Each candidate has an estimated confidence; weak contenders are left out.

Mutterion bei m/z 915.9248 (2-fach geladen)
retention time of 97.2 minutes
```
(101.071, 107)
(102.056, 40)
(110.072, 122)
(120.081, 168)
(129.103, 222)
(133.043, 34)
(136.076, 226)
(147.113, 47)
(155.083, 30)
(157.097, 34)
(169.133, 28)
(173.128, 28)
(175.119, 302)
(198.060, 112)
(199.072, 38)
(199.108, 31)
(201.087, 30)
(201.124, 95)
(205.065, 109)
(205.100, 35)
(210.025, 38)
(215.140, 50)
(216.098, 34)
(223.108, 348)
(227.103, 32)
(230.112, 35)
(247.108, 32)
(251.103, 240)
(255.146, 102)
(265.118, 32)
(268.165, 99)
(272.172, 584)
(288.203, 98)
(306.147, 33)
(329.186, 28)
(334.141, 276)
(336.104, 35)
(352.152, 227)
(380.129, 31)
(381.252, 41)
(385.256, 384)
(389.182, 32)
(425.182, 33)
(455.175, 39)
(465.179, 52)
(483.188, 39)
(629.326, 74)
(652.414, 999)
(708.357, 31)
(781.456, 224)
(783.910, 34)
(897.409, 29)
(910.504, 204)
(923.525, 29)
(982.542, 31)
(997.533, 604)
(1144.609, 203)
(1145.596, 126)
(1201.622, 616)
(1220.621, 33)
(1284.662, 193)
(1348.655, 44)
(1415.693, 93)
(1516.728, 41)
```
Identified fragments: 102.056 -> imm. E, 120.081 -> imm. F, 136.076 -> imm. Y, 155.083 -> PG internal, 175.119 -> y1, 199.108 -> EP-CO internal, 205.065 -> M[+15.9949]G internal, 223.108 -> a2, 227.103 -> EP internal, 247.108 -> YT-H2O internal, 251.103 -> b2, 255.146 -> y2-NH3, 265.118 -> YT internal, 268.165 -> PGI internal, 272.172 -> y2, 334.141 -> b3-H2O, 336.104 -> MM[+15.9949]G internal, 352.152 -> b3, 380.129 -> TMM[+15.9949] internal, 381.252 -> PGII internal, 385.256 -> y3, 465.179 -> b4-H2O, 483.188 -> b4, 652.414 -> y6, 781.456 -> y7, 910.504 -> y8, 997.533 -> y9, 1144.609 -> y10, 1201.622 -> y11, 1284.662 -> y12-CH4SO, 1348.655 -> y12, 1415.693 -> y13-CH4SO
Best candidate: SYTMM[+15.9949]GFSEEPGIIPR, near certain, 99%
Molecular formula: C80H123N19O26S2
Precursor mass error: +1.2 ppm
Explained intensity: 79%
Species: Homo sapiens
Observed mass: 1829.835 Da
Order not shown by the fragments: S1-Y2, P11-I13

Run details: Organism of origin: Homo sapiens. The sample: material: purified centrosomes; extract: centrosome fraction; method: nanoLC-MS/MS, Q Exactive. Digestion was done with trypsin. Fragmentation mode: HCD.